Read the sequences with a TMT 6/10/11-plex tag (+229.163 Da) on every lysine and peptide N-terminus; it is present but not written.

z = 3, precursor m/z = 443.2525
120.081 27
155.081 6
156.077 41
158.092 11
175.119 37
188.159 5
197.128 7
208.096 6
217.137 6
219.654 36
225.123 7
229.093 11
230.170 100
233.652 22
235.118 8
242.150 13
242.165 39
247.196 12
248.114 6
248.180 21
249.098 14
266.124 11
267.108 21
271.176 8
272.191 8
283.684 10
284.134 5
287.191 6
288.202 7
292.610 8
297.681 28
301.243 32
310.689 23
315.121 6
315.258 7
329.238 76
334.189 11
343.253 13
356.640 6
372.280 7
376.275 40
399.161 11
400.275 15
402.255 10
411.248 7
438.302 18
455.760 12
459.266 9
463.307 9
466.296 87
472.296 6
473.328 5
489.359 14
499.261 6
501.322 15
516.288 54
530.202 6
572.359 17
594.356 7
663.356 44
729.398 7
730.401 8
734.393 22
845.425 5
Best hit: VHQAFGGNLR
Confidence: high
Lower-ranked matches: none in contention
Modifications: only the fixed ones
Molecular formula: C56[13C]4H95N18[15N]O15
Calculated mass: 1326.7360 Da
Intensity explained: 54%
Bond coverage: 8 of 9
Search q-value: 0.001
Precursor neutral mass: 1326.736 Da
Order taken from the database: G7-N8
What each peak is:
120.081 27 F immonium
155.081 6 n/a
156.077 41 n/a
158.092 11 y(1)-17
175.119 37 y(1)
188.159 5 n/a
197.128 7 n/a
208.096 6 n/a
217.137 6 n/a
219.654 36 n/a
225.123 7 n/a
229.093 11 internal-GGN
230.170 100 whole tag
233.652 22 b(2)^2+
235.118 8 n/a
242.150 13 n/a
242.165 39 n/a
247.196 12 n/a
248.114 6 n/a
248.180 21 n/a
249.098 14 n/a
266.124 11 internal-HQ
267.108 21 n/a
271.176 8 y(2)-17
272.191 8 n/a
283.684 10 n/a
284.134 5 n/a
287.191 6 n/a
288.202 7 y(2)
292.610 8 n/a
297.681 28 b(3)^2+
301.243 32 a(1)
310.689 23 n/a
315.121 6 n/a
315.258 7 n/a
329.238 76 b(1)
334.189 11 n/a
343.253 13 n/a
356.640 6 n/a
372.280 7 n/a
376.275 40 n/a
399.161 11 n/a
400.275 15 n/a
402.255 10 n/a
411.248 7 n/a
438.302 18 a(2)
455.760 12 n/a
459.266 9 y(4)
463.307 9 n/a
466.296 87 b(2)
472.296 6 n/a
473.328 5 n/a
489.359 14 n/a
499.261 6 y(5)-17
501.322 15 n/a
516.288 54 y(5)
530.202 6 n/a
572.359 17 n/a
594.356 7 b(3)
663.356 44 y(6)
729.398 7 n/a
730.401 8 n/a
734.393 22 y(7)
845.425 5 y(8)-17

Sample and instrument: Source organism: Drosophila melanogaster. Peptides were generated by digestion with trypsin. Note that the data were acquired on Orbitrap Fusion with HCD fragmentation.